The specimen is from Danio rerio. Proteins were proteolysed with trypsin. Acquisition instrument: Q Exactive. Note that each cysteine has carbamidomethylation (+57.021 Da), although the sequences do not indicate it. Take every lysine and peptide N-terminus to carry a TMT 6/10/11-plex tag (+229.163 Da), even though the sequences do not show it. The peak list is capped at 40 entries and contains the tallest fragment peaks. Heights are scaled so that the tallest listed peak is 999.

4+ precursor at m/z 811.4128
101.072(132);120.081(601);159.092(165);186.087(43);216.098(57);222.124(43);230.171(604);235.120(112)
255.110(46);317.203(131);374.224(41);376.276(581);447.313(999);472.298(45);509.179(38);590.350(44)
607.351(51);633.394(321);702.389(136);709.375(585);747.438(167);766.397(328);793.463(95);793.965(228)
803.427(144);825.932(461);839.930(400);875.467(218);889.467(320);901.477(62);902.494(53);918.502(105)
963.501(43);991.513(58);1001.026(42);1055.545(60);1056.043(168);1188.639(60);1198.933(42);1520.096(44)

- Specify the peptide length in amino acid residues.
  Length: 26 residues.

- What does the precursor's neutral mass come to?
  The m/z less the proton mass (1.00728), all multiplied by 4, is 3241.622 Da.

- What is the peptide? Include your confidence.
  - SGPFGQVFRPDNFVFGQSGAGNNWAK (prob. 0.99)

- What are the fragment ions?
  101.072: imm(Q)
120.081: imm(F)
159.092: imm(W)
186.087: internal-GQ
216.098: internal-QS
230.171: whole tag
317.203: b1
374.224: b2
376.276: y1
447.313: y2
633.394: y3
709.375: b11 2+
747.438: y4
766.397: b12 2+
803.427: b6
839.930: b13 2+
889.467: b14 2+
901.477: y6-NH3
902.494: b7
918.502: y6
991.513: b16 2+
1055.545: b17 2+
1188.639: b9-NH3

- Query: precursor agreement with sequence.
  Calc. m/z 811.4189, error -7.5 ppm.

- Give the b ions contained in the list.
  b1, b2, b6, b7, b11, b12, b13, b14, b16 and b17.